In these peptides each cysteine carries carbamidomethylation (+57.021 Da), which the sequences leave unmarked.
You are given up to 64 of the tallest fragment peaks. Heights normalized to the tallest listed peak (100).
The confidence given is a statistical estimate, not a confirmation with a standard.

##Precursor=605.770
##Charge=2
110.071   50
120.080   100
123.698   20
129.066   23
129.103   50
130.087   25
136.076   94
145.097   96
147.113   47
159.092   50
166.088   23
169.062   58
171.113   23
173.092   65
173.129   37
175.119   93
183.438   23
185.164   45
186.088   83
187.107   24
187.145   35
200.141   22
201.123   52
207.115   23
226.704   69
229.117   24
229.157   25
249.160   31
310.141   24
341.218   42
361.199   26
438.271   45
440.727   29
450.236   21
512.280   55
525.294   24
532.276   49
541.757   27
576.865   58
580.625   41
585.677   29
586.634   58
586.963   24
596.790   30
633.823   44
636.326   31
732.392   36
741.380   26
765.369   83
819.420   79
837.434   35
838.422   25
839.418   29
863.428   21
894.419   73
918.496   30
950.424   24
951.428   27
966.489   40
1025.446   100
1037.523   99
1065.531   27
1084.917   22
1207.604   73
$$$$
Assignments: y1 +R (175.119); y2 +W (361.199); y4 +QF (636.326); y5 +E (765.369); y6 +E (894.419); y7 +M (1025.446); b2 +GQ (186.088); b2-17 (169.062); imm F (120.080); imm W (159.092)
Candidates:
  GQMEEQFWR (99%)
Modifications: none | Cleavages seen: 6 of 8 | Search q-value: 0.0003 | From protein: WD repeat and HMG-box DNA-binding protein 1 (WDHD1, O75717) | Protein positions: 723-731 | Organism: Homo sapiens | Precursor neutral mass: 1209.525 Da | Order not fixed by the main ion series: G1-Q2, Q6-F7

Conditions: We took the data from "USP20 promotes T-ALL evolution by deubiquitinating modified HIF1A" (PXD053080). Sample: Homo sapiens. Experimental condition: material: cell lysate immunoprecipitate; genotype: USP20-Flag overexpression; treatment: control IgG pull-down. Protease: trypsin. The experiment used Orbitrap Exploris 480 as its mass spectrometer. Fragment m/z values are singly charged equivalents where a charge could be assigned, and as recorded otherwise.